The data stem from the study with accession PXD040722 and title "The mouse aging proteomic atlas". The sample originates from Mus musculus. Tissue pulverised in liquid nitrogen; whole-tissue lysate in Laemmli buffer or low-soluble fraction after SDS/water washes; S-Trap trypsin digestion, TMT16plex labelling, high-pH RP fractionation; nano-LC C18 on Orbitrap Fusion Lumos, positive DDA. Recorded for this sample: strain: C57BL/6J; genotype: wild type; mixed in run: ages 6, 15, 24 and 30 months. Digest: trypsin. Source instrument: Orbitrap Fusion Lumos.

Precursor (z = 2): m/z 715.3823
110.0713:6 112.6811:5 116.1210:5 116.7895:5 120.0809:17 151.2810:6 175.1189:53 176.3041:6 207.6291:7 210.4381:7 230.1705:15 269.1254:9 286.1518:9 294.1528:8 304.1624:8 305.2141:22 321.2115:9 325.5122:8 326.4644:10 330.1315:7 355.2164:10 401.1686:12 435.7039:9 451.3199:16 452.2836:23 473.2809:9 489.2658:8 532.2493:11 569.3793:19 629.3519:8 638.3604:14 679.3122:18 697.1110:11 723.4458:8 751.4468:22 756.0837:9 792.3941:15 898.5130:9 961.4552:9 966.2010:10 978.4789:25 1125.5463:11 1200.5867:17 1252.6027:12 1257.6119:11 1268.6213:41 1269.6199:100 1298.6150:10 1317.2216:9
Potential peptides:
1. (tmtpro)-FWLFGGNER (0.99)
Formula: C62[13C]7H97N15[15N]2O16
Calculated monoisotopic mass: 1428.7475 Da
Explained intensity: 37%
Protein match: Glycine N-acyltransferase (Glyat, Q91XE0)
Protein positions: 184-192
Species: Mus musculus
Marked peaks: 120.0809 -> imm(F) | 175.1189 -> y1 | 286.1518 -> y2-H2O | 304.1624 -> y2 | 305.2141 -> tag ion | 452.2836 -> b1 | 532.2493 -> y5 | 638.3604 -> b2 | 679.3122 -> y6 | 723.4458 -> a3 | 751.4468 -> b3 | 792.3941 -> y7 | 898.5130 -> b4 | 961.4552 -> y8-NH3 | 978.4789 -> y8